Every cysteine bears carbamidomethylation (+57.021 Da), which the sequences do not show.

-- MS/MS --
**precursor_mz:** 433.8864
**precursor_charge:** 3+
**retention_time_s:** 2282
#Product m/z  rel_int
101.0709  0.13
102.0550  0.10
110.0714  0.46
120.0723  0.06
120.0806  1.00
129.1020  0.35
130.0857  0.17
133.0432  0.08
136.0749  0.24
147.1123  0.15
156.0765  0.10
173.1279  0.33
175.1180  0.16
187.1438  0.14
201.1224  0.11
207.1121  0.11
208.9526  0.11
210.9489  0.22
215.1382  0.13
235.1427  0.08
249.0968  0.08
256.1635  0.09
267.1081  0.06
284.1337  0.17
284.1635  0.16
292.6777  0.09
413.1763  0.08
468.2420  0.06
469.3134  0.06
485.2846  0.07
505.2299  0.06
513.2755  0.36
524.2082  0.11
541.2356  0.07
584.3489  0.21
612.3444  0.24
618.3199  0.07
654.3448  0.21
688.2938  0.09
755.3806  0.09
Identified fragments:
m/z 284.1337: y2
m/z 413.1763: y3
m/z 541.2356: y4
m/z 513.2755: b4
m/z 612.3444: b5
m/z 267.1081: y2-NH3
m/z 524.2082: y4-NH3
m/z 485.2846: a4
m/z 584.3489: a5
m/z 101.0709: Q immonium
m/z 102.0550: E immonium
m/z 110.0714: H immonium
m/z 120.0806: F immonium
Best hit: LRENVFQEHQ
Est. probability: 99%
Molecular formula: C56H86N18O18
Mass error: +0.5 ppm
Taxon: Homo sapiens
Neutral mass: 1298.637 Da
Order not fixed by the main ion series: L1-N4, H9-Q10

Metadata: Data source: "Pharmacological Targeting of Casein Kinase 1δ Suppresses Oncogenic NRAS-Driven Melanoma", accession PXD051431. The sample is from Homo sapiens. The study asks how oncogenic NRAS Q61 mutants are stabilised in melanoma and identifies CK1δ and the deubiquitinase USP46 as regulators. Tandem affinity purification coupled to mass spectrometry was used to find interactors of FLAG-S-tagged NRAS Q61R and USP46, compared with an empty vector control, in melanoma cells. Conditions of this sample: material: cells; treatment: bait: FLAG-S-USP46; extract: tandem affinity purification (anti-FLAG then S-protein). Proteins were subjected to digestion with trypsin. Peptides were fragmented with HCD and the spectra were recorded on Q Exactive.